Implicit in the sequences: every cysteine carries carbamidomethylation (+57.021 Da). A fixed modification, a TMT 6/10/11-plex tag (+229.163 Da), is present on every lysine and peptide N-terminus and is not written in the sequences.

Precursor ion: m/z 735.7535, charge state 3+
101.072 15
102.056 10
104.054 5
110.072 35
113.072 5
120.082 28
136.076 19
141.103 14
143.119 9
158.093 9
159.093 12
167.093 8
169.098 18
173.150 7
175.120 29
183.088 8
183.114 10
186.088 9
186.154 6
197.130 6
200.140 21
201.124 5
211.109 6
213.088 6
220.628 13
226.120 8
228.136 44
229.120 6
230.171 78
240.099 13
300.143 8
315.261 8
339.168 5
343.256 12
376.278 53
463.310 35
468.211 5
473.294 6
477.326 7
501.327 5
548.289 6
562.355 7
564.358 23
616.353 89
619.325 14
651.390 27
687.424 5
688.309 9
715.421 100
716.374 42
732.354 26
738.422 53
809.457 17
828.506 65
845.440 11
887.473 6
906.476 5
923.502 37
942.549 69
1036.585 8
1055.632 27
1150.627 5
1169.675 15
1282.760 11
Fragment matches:
- y1, 376.278
- y2, 463.310
- y3, 564.358
- y4, 651.390
- y5, 738.422
- y6, 809.457
- y7, 923.502
- y8, 1036.585
- y9, 1150.627
- b1, 343.256
- b3, 501.327
- b4, 616.353
- b5, 715.421
- b6, 828.506
- b7, 942.549
- b8, 1055.632
- b9, 1169.675
- b10, 1282.760
- y7-NH3, 906.476
- a1, 315.261
- a5, 687.424
- int. NA-CO, 158.093
- int. NA, 186.088
- int. LN-CO, 200.140
- int. LN, 228.136
- tag ion, 230.171
Matches: {"LSADVLNLNINASSTSK": "99%"}
Modifications: only the fixed ones | Calculated monoisotopic mass: 2204.2418 Da | Mass error: -1.4 ppm | Bond coverage: 15 of 16 | Species: Cupriavidus necator | Measured neutral mass: 2204.239 Da

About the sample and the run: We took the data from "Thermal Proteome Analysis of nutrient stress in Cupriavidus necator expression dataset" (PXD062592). The material is from Cupriavidus necator H16. The proteins had been digested by trypsin. The experiment used Q Exactive as its mass spectrometer. Multiply charged fragments may be listed at their singly charged m/z, since the data were charge-deconvoluted.